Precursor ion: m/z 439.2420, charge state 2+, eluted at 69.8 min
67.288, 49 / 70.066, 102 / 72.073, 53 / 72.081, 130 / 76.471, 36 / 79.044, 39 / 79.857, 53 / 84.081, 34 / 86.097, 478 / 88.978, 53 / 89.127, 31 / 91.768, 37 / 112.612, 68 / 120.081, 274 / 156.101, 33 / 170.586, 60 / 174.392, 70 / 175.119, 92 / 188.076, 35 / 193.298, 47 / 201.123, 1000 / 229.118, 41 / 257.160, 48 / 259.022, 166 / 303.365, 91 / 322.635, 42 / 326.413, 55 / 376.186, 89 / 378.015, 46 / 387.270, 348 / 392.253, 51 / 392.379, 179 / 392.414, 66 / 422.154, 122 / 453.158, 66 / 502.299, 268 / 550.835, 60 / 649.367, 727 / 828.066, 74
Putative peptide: DIFDLVR
Match probability: 95%
PTMs: none
Share of listed intensity explained: 66%
Cleavages seen: 4 of 6
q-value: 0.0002
Source protein: phenylalanine--tRNA ligase (A0A3Q0KPU4)
Residues: 429-435
Annotated peaks:
175.119: y1+
387.270: y3+
502.299: y4+
649.367: y5+
229.118: b2+
376.186: b3+
257.160: y2-NH3+
201.123: a2+
72.081: V immonium
86.097: L/I immonium
120.081: F immonium

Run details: Sample origin: Schistosoma mansoni. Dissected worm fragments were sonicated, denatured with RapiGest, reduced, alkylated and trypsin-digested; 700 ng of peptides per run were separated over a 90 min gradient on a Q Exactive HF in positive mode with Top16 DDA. Conditions of this sample: material: esophageal fragment of adult worm; time: adult, 45 days after mouse infection. Digestion: trypsin. The instrument in this experiment was Q Exactive HF.